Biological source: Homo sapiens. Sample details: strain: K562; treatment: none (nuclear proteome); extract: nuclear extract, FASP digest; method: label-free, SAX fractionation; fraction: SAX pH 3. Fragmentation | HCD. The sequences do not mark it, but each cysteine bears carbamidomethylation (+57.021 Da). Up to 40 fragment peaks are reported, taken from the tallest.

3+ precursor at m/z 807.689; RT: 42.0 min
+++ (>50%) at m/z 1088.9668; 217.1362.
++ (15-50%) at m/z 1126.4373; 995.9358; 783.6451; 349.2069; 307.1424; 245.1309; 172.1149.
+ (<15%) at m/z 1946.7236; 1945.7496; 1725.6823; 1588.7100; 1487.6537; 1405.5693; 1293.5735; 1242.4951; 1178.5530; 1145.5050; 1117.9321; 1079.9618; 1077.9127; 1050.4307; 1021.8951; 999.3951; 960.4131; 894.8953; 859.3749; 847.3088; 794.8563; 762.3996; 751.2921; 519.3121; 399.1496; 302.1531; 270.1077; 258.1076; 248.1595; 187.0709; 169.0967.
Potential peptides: {"MIGEAMAETGHDGETENEGITTK": "99%"}
Calculated monoisotopic mass: 2420.0472 Da
Backbone bonds with an ion: 15 of 22
Organism: Homo sapiens
Measured neutral mass: 2420.045 Da
Peaks accounted for: 187.0709 = GE internal; 217.1362 = a2; 245.1309 = b2; 248.1595 = y2; 258.1076 = GEA internal; 302.1531 = b3; 349.2069 = y3; 519.3121 = y5; 762.3996 = y7; 794.8563 = y15(2+); 859.3749 = y16(2+); 894.8953 = y17(2+); 960.4131 = y18(2+); 995.9358 = y19(2+); 1079.9618 = y21-H2O(2+); 1088.9668 = y21(2+); 1145.5050 = y22(2+); 1178.5530 = y11; 1293.5735 = y12; 1487.6537 = y14; 1588.7100 = y15